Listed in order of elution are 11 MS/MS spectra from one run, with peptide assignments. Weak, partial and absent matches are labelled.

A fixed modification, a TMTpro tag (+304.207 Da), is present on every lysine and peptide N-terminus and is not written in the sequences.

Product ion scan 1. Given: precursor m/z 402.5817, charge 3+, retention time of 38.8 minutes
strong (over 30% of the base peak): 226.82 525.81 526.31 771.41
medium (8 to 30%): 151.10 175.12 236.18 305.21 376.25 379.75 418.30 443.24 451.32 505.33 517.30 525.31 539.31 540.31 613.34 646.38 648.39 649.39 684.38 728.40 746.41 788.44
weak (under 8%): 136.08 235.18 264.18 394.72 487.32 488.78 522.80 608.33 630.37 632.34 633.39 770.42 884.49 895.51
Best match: ISAGIRER (0.85)
Modified residues: only the fixed ones; Calculated mass: 1204.7213 Da; Backbone bonds with an ion: 5 of 7; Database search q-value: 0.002
Matched peaks: y7-NH3+ (771.41), y5-NH3+ (613.34), y7+ (788.44), y1+ (175.12), b1+ (418.30), y3-NH3+ (443.24), whole tag (305.21), b2+ (505.33), y6-NH3+ (684.38), b4+ (633.39), b2-H2O+ (487.32), y5+ (630.37), y7++ (394.72), y7-H2O+ (770.42)

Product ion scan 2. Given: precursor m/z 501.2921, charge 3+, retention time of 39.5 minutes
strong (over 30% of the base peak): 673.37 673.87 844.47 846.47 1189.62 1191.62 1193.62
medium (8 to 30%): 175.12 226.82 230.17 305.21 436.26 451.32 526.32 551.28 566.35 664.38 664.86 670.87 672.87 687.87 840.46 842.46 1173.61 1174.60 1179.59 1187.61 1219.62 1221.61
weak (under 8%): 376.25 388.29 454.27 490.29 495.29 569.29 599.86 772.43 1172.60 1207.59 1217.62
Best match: ANEKFER (0.80)
Matched peaks: b4++ (526.32), y1+ (175.12), whole tag (305.21), b6++ (664.38), b2+ (490.29), b1+ (376.25), prec-H2O+++ (495.29), b5++ (599.86)

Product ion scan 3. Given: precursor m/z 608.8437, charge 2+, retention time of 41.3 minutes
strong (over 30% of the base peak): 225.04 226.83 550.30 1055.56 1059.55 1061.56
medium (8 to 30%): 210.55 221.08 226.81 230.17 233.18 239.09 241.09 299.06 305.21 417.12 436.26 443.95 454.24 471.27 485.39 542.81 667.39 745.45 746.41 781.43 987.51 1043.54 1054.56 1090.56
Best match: MNPVPAQR (0.60)
Matched peaks: b2+ (550.30), y6+ (667.39), y4-NH3+ (454.24), b1+ (436.26), y4+ (471.27), b4+ (746.41), whole tag (305.21), y7+ (781.43)

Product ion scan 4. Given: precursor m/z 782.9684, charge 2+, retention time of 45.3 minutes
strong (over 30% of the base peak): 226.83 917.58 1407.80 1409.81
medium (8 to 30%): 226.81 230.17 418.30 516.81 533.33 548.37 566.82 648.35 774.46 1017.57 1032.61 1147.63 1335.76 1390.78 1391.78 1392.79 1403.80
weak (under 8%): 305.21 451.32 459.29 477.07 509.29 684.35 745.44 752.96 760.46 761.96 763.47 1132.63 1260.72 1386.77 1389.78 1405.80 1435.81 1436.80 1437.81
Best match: LDDVNRPK (0.98)
Modified residues: only the fixed ones; Calculated mass: 1563.9230 Da; Backbone bonds with an ion: 5 of 7; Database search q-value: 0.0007
Matched peaks: y5+ (917.58), prec-NH3++ (774.46), y6+ (1032.61), y2+ (548.37), y7+ (1147.63), b3+ (648.35), y6++ (516.81), b2+ (533.33), b6+ (1017.57), b1+ (418.30), y5++ (459.29), b6++ (509.29), y1+ (451.32), whole tag (305.21)

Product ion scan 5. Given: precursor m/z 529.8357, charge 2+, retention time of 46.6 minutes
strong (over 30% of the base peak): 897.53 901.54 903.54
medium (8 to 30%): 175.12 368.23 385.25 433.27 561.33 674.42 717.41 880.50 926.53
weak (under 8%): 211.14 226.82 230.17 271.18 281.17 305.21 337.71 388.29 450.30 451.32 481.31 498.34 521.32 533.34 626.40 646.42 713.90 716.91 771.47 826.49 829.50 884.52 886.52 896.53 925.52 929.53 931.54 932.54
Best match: QIGAPLR (0.35)
Matched peaks: b4+ (674.42), y3-NH3+ (368.23), y1+ (175.12), b1+ (433.27), y3+ (385.25), a4+ (646.42), y6+ (626.40), whole tag (305.21), b5+ (771.47), y2-NH3+ (271.18), prec-NH3++ (521.32)

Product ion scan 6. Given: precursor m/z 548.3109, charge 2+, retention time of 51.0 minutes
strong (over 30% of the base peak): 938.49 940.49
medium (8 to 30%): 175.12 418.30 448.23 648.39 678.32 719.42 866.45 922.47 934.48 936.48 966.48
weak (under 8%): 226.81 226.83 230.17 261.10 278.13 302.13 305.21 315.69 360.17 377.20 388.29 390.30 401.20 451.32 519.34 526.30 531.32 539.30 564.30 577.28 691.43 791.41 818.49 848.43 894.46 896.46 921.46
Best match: no confident match

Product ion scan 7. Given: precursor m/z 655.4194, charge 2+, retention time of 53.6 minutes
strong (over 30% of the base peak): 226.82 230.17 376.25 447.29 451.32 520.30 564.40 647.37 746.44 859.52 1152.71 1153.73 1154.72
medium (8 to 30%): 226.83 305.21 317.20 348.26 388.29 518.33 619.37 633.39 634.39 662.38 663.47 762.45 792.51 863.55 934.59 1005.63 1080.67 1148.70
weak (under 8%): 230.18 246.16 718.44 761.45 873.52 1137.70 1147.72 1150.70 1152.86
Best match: AAAEVIK (0.95)
Modified residues: only the fixed ones; Calculated mass: 1308.8262 Da; Backbone bonds with an ion: 6 of 6; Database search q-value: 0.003
Matched peaks: b5+ (746.44), y1+ (451.32), b4+ (647.37), b1+ (376.25), y2+ (564.40), b6+ (859.52), b2+ (447.29), b3+ (518.33), whole tag (305.21), y6+ (934.59), y5+ (863.55), y3+ (663.47), y4+ (792.51), a1+ (348.26), a4+ (619.37), a5+ (718.44)

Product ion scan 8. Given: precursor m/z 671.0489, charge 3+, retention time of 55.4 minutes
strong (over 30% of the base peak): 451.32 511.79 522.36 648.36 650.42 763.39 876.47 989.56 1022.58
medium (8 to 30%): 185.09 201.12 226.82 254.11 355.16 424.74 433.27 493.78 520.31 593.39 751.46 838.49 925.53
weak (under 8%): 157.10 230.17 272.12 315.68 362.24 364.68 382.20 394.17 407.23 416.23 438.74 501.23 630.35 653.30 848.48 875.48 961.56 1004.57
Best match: GASQNIIPSSTGAAK picked at isotope +1 (0.90)
Modified residues: only the fixed ones; Calculated mass: 2009.1402 Da; Backbone bonds with an ion: 12 of 14
Matched peaks: y2+ (522.36), y4+ (650.42), y1+ (451.32), y8+ (1022.58), b4+ (648.36), y8++ (511.79), y5+ (751.46), b3+ (520.31), y3+ (593.39), b2+ (433.27), y6+ (838.49), y7+ (925.53), int(PSS-H2O) (254.11), int(PS) (185.09), int(PS-CO) (157.10), int(PSSTGA) (501.23), b1+ (362.24), b4-H2O+ (630.35), int(PSS) (272.12), y8-H2O+ (1004.57)

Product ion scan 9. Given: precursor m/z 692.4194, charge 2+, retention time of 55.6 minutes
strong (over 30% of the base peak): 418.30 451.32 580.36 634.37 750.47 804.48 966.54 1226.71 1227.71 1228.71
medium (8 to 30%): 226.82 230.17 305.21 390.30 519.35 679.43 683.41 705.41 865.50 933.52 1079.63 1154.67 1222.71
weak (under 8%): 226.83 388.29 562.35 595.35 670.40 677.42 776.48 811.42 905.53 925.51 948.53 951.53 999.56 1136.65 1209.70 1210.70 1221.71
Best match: ITDAVEK (0.95)
Modified residues: only the fixed ones; Calculated mass: 1382.8266 Da; Backbone bonds with an ion: 6 of 6; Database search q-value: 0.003
Matched peaks: b3+ (634.37), b1+ (418.30), y6+ (966.54), y4+ (750.47), y1+ (451.32), b5+ (804.48), y2+ (580.36), b4+ (705.41), b6+ (933.52), a1+ (390.30), whole tag (305.21), y3+ (679.43), prec-H2O++ (683.41), b2+ (519.35), y5+ (865.50), a5+ (776.48), y2-H2O+ (562.35), a4+ (677.42), a6+ (905.53), y6-H2O+ (948.53)

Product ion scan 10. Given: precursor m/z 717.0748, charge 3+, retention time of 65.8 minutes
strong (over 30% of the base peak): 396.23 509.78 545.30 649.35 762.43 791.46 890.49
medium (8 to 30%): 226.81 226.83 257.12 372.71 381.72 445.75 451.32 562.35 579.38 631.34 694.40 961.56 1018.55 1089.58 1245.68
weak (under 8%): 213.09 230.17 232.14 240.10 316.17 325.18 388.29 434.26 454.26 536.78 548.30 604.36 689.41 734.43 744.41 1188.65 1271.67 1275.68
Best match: ENTLQQAVGLPDQK (0.99)
Modified residues: only the fixed ones; Calculated mass: 2148.2036 Da; Backbone bonds with an ion: 13 of 13; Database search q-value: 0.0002
Matched peaks: y4+ (791.46), b4+ (762.43), b3+ (649.35), y4++ (396.23), b5+ (890.49), y2+ (579.38), y1+ (451.32), y3+ (694.40), y6+ (961.56), int(QQ) (257.12), b7+ (1089.58), b6+ (1018.55), b3-H2O+ (631.34), b9+ (1245.68), y2-NH3+ (562.35), b4-H2O+ (744.41), b2+ (548.30), b1+ (434.26), b8+ (1188.65), a4+ (734.43), int(PD) (213.09)

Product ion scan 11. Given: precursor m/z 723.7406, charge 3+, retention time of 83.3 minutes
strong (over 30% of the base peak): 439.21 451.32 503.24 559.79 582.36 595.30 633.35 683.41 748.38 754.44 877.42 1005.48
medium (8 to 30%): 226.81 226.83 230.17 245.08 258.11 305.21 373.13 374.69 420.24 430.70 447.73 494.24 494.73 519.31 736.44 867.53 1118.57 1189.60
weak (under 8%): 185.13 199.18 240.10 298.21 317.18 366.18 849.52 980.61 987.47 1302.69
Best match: DVNDEQLALIATMK (0.99)
Modified residues: only the fixed ones; Calculated mass: 2168.2008 Da; Backbone bonds with an ion: 13 of 13; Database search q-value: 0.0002
Matched peaks: y1+ (451.32), b6+ (1005.48), y3+ (683.41), b4+ (748.38), y4+ (754.44), b5+ (877.42), y2+ (582.36), b3+ (633.35), b2+ (519.31), b8+ (1189.60), b1+ (420.24), y5+ (867.53), y4-H2O+ (736.44), b7+ (1118.57), int(DE) (245.08), int(EQ) (258.11), int(DEQ) (373.13), whole tag (305.21), b9+ (1302.69), y6+ (980.61), int(EQ-H2O) (240.10), int(LA) (185.13), y5-H2O+ (849.52), int(LAL) (298.21), b6-H2O+ (987.47)

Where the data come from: Protein cleavage by trypsin. Acquisition instrument: Orbitrap Fusion Lumos.